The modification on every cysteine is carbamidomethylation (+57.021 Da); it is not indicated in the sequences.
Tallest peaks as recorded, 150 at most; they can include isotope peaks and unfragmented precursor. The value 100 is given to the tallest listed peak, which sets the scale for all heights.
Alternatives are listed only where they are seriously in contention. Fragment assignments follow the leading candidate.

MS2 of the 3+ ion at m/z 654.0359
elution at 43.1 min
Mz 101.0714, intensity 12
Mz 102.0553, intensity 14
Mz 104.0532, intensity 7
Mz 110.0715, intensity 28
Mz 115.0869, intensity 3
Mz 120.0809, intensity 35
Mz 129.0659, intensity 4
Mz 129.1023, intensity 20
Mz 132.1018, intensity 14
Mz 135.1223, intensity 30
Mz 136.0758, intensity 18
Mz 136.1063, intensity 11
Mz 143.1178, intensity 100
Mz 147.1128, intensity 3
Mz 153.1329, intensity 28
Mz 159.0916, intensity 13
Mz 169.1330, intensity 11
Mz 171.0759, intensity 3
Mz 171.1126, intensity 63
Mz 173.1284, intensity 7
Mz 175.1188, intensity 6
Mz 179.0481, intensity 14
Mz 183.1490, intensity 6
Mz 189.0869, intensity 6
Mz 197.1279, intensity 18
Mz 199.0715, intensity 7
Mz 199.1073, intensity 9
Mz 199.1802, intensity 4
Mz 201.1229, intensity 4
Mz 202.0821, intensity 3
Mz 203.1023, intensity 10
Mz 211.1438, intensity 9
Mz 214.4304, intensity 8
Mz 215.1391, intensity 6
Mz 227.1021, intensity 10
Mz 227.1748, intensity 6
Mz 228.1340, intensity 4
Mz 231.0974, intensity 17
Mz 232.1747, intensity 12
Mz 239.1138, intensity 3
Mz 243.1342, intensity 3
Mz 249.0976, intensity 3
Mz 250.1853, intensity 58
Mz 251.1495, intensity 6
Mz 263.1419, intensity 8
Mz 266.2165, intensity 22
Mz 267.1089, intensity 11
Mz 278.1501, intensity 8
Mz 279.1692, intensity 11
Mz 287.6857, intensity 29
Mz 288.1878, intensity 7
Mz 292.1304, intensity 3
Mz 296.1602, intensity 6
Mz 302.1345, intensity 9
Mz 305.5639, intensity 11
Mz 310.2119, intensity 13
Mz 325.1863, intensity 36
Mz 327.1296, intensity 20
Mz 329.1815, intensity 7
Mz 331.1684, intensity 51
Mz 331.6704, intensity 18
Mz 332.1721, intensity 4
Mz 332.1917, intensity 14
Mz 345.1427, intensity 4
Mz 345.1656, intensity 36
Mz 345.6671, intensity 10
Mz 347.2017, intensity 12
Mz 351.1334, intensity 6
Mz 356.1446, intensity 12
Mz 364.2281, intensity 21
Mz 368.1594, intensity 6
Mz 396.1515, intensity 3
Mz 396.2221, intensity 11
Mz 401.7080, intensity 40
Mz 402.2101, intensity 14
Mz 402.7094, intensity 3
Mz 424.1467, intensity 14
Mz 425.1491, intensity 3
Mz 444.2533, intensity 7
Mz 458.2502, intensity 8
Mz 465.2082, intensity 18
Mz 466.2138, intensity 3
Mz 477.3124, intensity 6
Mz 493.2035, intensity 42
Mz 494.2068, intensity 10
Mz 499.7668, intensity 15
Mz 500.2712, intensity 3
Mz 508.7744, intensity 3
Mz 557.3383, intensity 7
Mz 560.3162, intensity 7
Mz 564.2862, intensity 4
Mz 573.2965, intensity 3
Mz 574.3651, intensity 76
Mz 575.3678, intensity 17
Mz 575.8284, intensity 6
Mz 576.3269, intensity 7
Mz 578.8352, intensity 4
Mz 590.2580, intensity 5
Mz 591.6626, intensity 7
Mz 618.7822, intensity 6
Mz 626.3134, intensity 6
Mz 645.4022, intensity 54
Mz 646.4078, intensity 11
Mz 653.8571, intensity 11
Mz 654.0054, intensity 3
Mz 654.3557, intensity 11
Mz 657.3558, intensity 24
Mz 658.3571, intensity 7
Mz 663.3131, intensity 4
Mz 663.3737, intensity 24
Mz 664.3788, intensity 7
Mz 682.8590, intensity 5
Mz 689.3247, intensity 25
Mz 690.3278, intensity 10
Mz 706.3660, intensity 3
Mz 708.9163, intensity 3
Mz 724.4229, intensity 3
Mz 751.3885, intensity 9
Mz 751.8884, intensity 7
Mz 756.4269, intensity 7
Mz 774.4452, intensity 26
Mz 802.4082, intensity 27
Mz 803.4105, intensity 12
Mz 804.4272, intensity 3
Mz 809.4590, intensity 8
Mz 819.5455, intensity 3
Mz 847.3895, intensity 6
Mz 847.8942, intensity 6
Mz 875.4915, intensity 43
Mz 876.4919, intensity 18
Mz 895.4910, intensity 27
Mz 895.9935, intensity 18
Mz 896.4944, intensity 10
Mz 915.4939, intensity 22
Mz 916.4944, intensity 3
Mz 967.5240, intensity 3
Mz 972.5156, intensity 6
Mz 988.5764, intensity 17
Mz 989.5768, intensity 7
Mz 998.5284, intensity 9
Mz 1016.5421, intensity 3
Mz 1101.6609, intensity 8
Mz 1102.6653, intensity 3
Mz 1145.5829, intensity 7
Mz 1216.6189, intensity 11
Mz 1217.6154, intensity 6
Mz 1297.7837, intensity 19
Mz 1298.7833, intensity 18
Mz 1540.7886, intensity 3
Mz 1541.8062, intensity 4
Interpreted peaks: 143.12 a2, 574.37 y5, 171.11 b2, 250.19 y2, 645.40 y6, 875.49 y8, 493.20 int(PEEH), 325.19 int(PLN), 135.12 y1-H2O, 287.69 y5++, 110.07 imm. H, 153.13 y1, 895.49 y16++, 774.45 y7, 689.32 int(PEEHPV), 364.23 y3, 1297.78 y12, 895.99 y16++ isotope, 876.49 y8 isotope, 1298.78 y12 isotope, 575.37 y5 isotope, 988.58 y9, 102.06 imm. E, 310.21 int(PVL), 356.14 int(PEE), 347.20 y3-NH3, 232.17 y2-H2O, 646.41 y6 isotope, 396.22 int(APLN), 136.11 y1-NH3, 279.17 y5-NH3++, 896.49 y16++ 2nd isotope, 690.33 int(PEEHPV) isotope, 494.21 int(PEEH) isotope, 302.13 int(TEA), 1101.66 y10, 989.58 y9 isotope, 557.34 y5-NH3, 288.19 y5++ isotope, 756.43 y7-H2O, 972.52 b9, 477.31 y4, 590.26 int(PEEHP), 663.31 b6, 708.92 y13-H2O++, 1102.67 y10 isotope, 396.15 int(EEH)
Interpretation: VAPEEHPVLLTEAPLNPK[+6.0201], near certain
PTMs: a heavy SILAC label on K18
Molecular formula: C83[13C]6H144N22O27
Mass error: +4.4 ppm
Measured neutral mass: 1959.086 Da
Residues whose order the peaks leave open: V1-A2, P3-H6, P7-V8

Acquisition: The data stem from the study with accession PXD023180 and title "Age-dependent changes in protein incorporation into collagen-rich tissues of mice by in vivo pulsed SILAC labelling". The sample derives from Mus musculus. Male mice were fed a heavy-lysine SILAC diet for 3-week pulses at different ages (weaning to 7 weeks, with or without a 3-week light chase; 12–15 weeks; 42–45 weeks). The study measured new protein incorporation into cartilage, bone, skin and plasma to follow proteome turnover during skeletal growth and ageing. Conditions of this sample: treatment: pulsed SILAC heavy lysine diet. Peptides were generated by digestion with trypsin. Fragmentation method: HCD.